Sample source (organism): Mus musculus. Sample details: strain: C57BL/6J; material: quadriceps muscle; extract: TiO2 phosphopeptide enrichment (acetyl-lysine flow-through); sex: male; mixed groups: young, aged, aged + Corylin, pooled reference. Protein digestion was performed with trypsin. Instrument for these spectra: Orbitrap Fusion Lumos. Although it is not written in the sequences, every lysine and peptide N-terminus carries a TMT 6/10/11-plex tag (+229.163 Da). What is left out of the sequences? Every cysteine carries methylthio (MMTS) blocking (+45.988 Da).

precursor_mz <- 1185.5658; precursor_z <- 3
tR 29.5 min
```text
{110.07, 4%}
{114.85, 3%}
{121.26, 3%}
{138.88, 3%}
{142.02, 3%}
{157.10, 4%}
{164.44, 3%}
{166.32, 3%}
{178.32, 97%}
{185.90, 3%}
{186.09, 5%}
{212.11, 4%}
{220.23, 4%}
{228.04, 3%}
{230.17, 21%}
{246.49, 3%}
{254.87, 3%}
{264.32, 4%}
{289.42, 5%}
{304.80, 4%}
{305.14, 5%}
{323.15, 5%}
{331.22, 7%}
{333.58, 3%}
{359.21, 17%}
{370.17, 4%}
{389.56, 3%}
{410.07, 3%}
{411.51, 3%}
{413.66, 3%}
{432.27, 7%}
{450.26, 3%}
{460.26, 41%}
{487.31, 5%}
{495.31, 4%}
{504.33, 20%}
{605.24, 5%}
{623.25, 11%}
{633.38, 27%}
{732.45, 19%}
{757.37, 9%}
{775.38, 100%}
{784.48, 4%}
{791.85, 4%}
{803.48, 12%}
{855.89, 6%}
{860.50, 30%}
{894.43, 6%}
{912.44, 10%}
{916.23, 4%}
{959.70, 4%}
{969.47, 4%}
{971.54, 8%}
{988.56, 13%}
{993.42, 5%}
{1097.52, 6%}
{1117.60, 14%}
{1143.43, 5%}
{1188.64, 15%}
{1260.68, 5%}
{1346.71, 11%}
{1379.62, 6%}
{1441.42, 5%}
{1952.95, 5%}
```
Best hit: ETPW(diox)HGQGQDQGQGPSQESAAEQGAVEKQ
Estimated confidence: 90%
Molecular formula: C142[13C]8H230N42[15N]2O56; Share of listed intensity explained: 66%; Backbone bonds with an ion: 17 of 28; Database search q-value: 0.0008; Protein's organism: Mus musculus; Order taken from the database: P3-W4, G8-G12, G14-E18, S19-A20, K28-Q29
Fragment annotation:
b4 775.38
b2 460.26
y6 860.50
y3 633.38
cleaved tag 230.17
y2 504.33
y4 732.45
b1 359.21
y9 1188.64
y8 1117.60
y7 988.56
y5 803.48
y11 1346.71
b5 912.44
b4-H2O 757.37
y7-NH3 971.54
a1 331.22
a2 432.27
b7 1097.52
b5-H2O 894.43
b13^2 855.89
b10-H2O 1379.62
HGQ internal 323.15
y2-NH3 487.31
GQ internal 186.09
QGPS internal 370.17
immonium H 110.07
b6 969.47
b12^2 791.85